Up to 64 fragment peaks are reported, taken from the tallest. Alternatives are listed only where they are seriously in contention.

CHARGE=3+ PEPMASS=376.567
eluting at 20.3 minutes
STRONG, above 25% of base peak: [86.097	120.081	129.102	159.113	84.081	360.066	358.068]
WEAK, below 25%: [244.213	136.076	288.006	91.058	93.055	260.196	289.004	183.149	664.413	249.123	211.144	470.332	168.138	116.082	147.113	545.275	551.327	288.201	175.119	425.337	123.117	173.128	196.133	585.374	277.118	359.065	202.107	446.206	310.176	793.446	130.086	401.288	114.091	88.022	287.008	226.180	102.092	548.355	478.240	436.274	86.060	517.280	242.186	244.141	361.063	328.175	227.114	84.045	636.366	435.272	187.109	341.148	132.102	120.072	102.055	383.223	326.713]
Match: KAMDVLPILK
Certainty: secure
Other candidates: none
Formula: C52H94N12O13S | Monoisotopic mass: 1126.6784 Da | Intensity explained: 32% | Backbone bonds with an ion: 5 of 9 | Precursor neutral mass: 1126.679 Da | Order not shown by the fragments: K1-D4, P7-I8
Annotated peaks: imm K-NH3 at 84.081; imm L/I at 86.097; y1-H2O+ at 129.102; y1-NH3+ at 130.086; y1+ at 147.113; y2-H2O+ at 242.186; y2+ at 260.196; b4+ at 446.206; y4+ at 470.332; a5+ at 517.280; b5+ at 545.275

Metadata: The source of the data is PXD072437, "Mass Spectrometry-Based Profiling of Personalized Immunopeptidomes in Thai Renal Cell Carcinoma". The biological material was derived from Homo sapiens. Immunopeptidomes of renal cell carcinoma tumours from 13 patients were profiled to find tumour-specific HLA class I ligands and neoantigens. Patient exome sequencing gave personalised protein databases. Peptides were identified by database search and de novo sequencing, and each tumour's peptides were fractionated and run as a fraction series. Experimental condition: material: kidney tumour tissue; clinical group: renal cell carcinoma; extract: HLA class I immunopeptides (W6/32 immunoprecipitation); fraction: 5. The spectra come from peptides that were not subjected to protease digestion. The instrument was Q Exactive HF.